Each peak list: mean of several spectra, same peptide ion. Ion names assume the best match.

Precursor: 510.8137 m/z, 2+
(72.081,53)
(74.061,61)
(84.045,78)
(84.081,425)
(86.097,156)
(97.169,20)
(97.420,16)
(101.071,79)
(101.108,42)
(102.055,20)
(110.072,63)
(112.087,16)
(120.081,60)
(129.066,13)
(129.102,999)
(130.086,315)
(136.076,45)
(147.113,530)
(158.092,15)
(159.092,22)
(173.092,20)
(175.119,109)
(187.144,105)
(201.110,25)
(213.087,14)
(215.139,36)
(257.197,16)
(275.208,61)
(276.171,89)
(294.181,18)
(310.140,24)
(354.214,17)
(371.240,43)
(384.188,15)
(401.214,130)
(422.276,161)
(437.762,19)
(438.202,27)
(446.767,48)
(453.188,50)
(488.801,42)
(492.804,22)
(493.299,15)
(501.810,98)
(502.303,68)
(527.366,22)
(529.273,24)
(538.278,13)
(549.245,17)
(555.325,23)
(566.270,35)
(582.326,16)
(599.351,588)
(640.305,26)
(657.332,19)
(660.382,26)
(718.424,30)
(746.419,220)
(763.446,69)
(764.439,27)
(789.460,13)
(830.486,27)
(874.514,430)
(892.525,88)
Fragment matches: 147.11: y1 | 275.21: y2 | 422.28: y3 | 215.14: b2 | 371.24: b3 | 599.35: b5 | 746.42: b6 | 874.51: b7 | 437.76: b7²⁺ | 129.10: y1-H2O | 130.09: y1-NH3 | 257.20: y2-H2O | 789.46: y6-NH3 | 354.21: b3-NH3 | 582.33: b5-NH3 | 74.06: a1 | 187.14: a2 | 718.42: a6 | 501.81: precursor-H2O²⁺ | 502.30: precursor-NH3²⁺ | 276.17: internal FK | 84.08: immonium K-NH3 | 86.10: immonium L/I | 101.11: immonium K | 112.09: immonium R-NH3 | 120.08: immonium F
Suggested sequence: TLRLDFKK
Estimated probability: 0.99
Intensity explained: 77% | Bonds covered: 5 of 7 | From protein: 5-methyltetrahydropteroyltriglutamate--homocysteine methyltransferase (metE, P25665) | Residues: 442-449 | Taxon: Escherichia coli | Residues whose order the peaks leave open: T1-L2, L4-D5

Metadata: In terms of species, the sample is from Escherichia coli. The fragments were produced by HCD.